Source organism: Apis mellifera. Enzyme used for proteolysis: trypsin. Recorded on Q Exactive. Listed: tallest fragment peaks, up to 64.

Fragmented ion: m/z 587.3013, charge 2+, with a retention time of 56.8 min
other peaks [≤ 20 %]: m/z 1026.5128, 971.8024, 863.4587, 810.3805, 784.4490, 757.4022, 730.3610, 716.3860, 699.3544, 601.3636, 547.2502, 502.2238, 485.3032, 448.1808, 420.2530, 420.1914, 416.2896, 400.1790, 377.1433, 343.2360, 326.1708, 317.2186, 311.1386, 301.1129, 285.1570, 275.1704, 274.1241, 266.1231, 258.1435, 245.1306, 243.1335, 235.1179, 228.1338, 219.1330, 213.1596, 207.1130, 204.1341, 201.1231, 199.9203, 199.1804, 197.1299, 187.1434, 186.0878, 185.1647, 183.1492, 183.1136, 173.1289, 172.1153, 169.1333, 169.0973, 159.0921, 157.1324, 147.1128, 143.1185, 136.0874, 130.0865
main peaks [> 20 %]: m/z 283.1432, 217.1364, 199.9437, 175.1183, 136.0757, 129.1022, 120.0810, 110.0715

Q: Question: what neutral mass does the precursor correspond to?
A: 1172.588 Da, found by subtracting 1.00728 from the m/z and multiplying the difference by 2.

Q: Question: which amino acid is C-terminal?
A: K = lysine.

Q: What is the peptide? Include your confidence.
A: FYFDNAVLGK
Probability correct: 0.99

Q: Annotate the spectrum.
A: 120.0810 -> imm. F, 129.1022 -> y1-18, 130.0865 -> y1-17, 136.0757 -> imm. Y, 147.1128 -> y1, 185.1647 -> internal VL-28, 186.0878 -> internal NA, 204.1341 -> y2, 213.1596 -> internal VL, 283.1432 -> a2, 285.1570 -> internal NAV, 301.1129 -> internal DNA, 311.1386 -> b2, 317.2186 -> y3, 377.1433 -> internal FDN, 400.1790 -> internal DNAV, 416.2896 -> y4, 448.1808 -> internal FDNA, 601.3636 -> y6, 699.3544 -> y7-17, 716.3860 -> y7, 863.4587 -> y8, 1026.5128 -> y9

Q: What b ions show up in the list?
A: b2.

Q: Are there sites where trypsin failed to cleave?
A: Missed cleavages: none.

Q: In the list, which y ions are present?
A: y1, y2, y3, y4, y6, y7, y8 and y9.